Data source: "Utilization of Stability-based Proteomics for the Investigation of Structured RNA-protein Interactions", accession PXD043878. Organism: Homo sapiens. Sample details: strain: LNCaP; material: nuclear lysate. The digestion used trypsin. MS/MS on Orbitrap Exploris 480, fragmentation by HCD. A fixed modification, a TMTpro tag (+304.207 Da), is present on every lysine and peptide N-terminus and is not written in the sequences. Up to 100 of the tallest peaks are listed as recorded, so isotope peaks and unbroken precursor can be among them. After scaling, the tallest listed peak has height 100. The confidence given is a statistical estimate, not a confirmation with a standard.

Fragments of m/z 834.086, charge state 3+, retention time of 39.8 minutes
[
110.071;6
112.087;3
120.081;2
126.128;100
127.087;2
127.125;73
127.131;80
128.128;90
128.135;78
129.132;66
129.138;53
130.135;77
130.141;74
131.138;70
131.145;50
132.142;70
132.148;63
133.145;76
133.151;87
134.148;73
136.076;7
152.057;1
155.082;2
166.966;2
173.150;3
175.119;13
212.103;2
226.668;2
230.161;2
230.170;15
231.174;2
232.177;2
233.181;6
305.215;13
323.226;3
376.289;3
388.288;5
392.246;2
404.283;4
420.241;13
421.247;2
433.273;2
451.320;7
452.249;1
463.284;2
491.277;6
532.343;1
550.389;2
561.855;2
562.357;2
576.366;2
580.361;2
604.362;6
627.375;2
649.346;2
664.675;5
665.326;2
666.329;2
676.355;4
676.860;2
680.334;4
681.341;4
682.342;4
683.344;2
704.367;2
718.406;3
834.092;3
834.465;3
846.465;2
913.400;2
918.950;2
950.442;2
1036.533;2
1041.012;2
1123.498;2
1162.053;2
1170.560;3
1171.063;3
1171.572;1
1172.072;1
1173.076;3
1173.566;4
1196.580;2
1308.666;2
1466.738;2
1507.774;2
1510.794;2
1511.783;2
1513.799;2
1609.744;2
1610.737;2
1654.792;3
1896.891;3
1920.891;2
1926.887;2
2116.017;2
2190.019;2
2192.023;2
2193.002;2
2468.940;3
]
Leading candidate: DAINQGMDEELERDEK
Probability: 0.99
Modifications: only the fixed ones; Monoisotopic mass: 2499.2408 Da; Matched intensity: 88%; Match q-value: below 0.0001; From protein: Pyruvate dehydrogenase E1 component subunit beta, mitochondrial (PDHB, P11177); Order taken from the database: G6-M7, E9-D14
Annotated peaks:
ion	m/z
y1	451.320
y2	580.361
y8^2+	676.355
y9	1466.738
y11	1654.792
y13	1896.891
y15^2+	1041.012
b1	420.241
b2	491.277
b3	604.362
b4	718.406
b5	846.465
b14	1920.891
y2-H2O	562.357
a1	392.246
a2	463.284
a3	576.366
precursor^3+	834.092
R-NH3 immonium	112.087
cleaved tag	305.215
reporter ion	126.128
reporter ion	127.125
reporter ion	127.131
reporter ion	128.128
reporter ion	128.135
reporter ion	129.132
reporter ion	129.138
reporter ion	130.135
reporter ion	130.141
reporter ion	131.138
reporter ion	131.145
reporter ion	132.142
reporter ion	132.148
reporter ion	133.145
reporter ion	133.151
reporter ion	134.148
b1 isotope	421.247
y8^2+ isotope	676.860